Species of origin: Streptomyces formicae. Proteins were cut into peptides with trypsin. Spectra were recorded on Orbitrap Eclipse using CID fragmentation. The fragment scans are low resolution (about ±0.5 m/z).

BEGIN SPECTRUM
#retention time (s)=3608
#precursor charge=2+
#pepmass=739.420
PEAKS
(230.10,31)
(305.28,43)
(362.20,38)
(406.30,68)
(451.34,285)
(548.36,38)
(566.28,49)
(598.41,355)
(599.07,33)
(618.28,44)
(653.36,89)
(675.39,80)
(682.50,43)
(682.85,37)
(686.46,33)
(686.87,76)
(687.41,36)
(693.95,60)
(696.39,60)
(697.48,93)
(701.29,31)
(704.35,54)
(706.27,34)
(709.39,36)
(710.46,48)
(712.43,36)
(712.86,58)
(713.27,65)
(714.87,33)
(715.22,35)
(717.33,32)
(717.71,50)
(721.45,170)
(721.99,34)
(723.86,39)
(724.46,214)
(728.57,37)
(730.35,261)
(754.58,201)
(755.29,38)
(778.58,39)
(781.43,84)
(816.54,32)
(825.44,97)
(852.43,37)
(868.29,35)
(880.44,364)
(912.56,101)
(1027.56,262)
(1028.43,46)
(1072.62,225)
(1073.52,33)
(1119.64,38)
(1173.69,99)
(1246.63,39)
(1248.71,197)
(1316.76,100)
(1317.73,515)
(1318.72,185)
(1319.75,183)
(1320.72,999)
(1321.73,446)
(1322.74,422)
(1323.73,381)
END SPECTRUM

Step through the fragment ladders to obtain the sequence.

Precursor neutral mass is 1476.825 Da (m/z 739.420, charge state 2+).

Series: y; read from: C-terminus; start: water plus a proton (19.018):
y1 451.34: +432.32 = K(+304.21)
y2 598.41: +147.07 = F
y3 697.48: +99.07 = V
y4 754.58: +57.10 = G
y5 825.44: +70.86 = A
y6 912.56: +87.12 = S
y7 1072.62: +160.06 = C(+57.02)
From: last y ion; to: whole peptide (MH+); difference: 405.21 = T with the terminal +304.21

b series (read from the N-terminus; start 1.007, a proton):
b1 406.30: +405.29 = T with the terminal +304.21
b2 566.28: +159.98 = C(+57.02)
b3 653.36: +87.08 = S
b4 724.46: +71.10 = A
b5 781.43: +56.97 = G
b6 880.44: +99.01 = V
b7 1027.56: +147.12 = F
Gap from the last b ion to MH+ - H2O: 432.26 = K(+304.21)

Record: peptide (+304.21)-TC(+57.02)SAGVFK(+304.21), matched; mass 1476.826 Da, calculated.

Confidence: 99%
Peak annotations:
- b1, 406.30
- y1, 451.34
- b2-H2O, 548.36
- b2, 566.28
- y2, 598.41
- b3, 653.36
- a4, 696.39
- y3, 697.48
- b4, 724.46
- prec-H2O++, 730.35
- y4, 754.58
- b5, 781.43
- y5, 825.44
- b6, 880.44
- y6, 912.56
- b7, 1027.56
- b7 M+1, 1028.43
- y7, 1072.62
- y7 M+1, 1073.52